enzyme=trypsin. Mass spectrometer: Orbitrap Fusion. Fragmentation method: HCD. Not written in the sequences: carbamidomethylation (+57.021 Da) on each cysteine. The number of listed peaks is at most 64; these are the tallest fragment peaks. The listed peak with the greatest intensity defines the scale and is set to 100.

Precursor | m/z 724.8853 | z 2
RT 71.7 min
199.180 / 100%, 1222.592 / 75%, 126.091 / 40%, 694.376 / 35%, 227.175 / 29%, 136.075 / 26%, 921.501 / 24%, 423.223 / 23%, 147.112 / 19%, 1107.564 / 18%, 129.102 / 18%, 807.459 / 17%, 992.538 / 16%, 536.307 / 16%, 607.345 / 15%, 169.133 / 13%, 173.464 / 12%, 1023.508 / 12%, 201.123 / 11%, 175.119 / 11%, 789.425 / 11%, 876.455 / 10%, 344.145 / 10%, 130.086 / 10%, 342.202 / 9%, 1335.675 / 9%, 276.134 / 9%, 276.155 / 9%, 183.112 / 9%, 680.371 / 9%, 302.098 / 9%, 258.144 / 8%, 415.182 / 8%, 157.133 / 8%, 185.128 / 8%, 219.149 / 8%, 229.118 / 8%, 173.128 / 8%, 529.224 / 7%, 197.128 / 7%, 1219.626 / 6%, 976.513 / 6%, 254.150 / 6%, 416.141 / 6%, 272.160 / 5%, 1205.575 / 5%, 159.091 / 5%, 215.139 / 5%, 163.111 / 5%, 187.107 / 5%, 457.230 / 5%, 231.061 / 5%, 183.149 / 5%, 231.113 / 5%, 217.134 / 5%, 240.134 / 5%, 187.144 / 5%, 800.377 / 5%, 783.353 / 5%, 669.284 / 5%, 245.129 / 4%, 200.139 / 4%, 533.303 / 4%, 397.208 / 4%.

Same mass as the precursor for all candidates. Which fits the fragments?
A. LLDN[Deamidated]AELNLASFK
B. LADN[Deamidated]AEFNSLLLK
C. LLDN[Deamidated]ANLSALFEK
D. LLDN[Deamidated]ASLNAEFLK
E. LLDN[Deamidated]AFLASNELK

C; LLDN[Deamidated]ANLSALFEK.

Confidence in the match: 99%
What each peak is: 199.180 is a2, 1222.592 is y11, 694.376 is y6, 227.175 is b2, 921.501 is y8, 423.223 is y3, 147.112 is y1, 1107.564 is y10, 129.102 is y1-H2O, 807.459 is y7, 992.538 is y9, 536.307 is y4, 607.345 is y5, 201.123 is int. LS, 344.145 is int. LDN[Deamidated], 130.086 is y1-NH3, 342.202 is b3, 1335.675 is y12, 276.155 is y2, 183.112 is int. LS-H2O, 302.098 is int. DN[Deamidated]A, 258.144 is y2-H2O, 415.182 is int. LDN[Deamidated]A, 157.133 is int. AL-CO, 185.128 is int. AL, 229.118 is int. LD, 173.128 is int. LS-CO, 254.150 is int. LSA-H2O, 416.141 is int. DN[Deamidated]AN, 272.160 is int. LSA, 1205.575 is y11-NH3, 457.230 is b4, 231.061 is int. DN[Deamidated]